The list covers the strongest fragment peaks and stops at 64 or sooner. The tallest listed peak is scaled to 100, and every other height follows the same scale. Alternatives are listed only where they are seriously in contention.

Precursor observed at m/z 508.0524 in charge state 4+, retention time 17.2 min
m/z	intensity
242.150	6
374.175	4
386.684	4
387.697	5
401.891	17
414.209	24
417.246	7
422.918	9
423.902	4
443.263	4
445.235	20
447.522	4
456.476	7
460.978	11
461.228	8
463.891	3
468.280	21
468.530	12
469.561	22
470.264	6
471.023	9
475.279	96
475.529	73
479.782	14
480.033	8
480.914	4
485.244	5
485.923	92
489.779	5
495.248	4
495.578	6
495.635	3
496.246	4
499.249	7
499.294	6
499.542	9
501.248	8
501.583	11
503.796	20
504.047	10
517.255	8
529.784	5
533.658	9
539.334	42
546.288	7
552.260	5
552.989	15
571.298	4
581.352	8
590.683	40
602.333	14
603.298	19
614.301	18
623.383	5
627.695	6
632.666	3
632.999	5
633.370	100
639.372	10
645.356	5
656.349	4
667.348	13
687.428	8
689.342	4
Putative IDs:
* AARDNKKNRIVPRHIQL [strong]
Molecular formula: C87H153N33O23
Monoisotopic mass: 2028.1817 Da
Precursor error: -0.6 ppm
Explained intensity: 30%
Backbone bonds with an ion: 7 of 16
Order taken from the database: A1-D4, N5-K6, N8-V11, P12-H14
Fragment ions: 633.370: b16+++, 539.334: y13+++, 590.683: b15+++, 414.209: b4, 503.796: parent-NH3++++, 552.989: b14+++, 504.047: parent-NH3++++ M+1, 422.918: b11+++, 687.428: y11++, 242.150: y2-H2O, 623.383: y10++, 656.349: b6

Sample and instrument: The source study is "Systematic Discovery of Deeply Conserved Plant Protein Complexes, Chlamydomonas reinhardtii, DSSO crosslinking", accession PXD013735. Species: Chlamydomonas reinhardtii. Sample details: run type: fraction series; strain: UTEX 90; material: whole-cell native extract; treatment: DSSO crosslinking (0.5 mM, 1 hour); extract: size exclusion chromatography fraction of native extract; fraction: SEC fraction 15. Protease used: chymotrypsin. Fragmentation: CID; instrument: Orbitrap Fusion Lumos.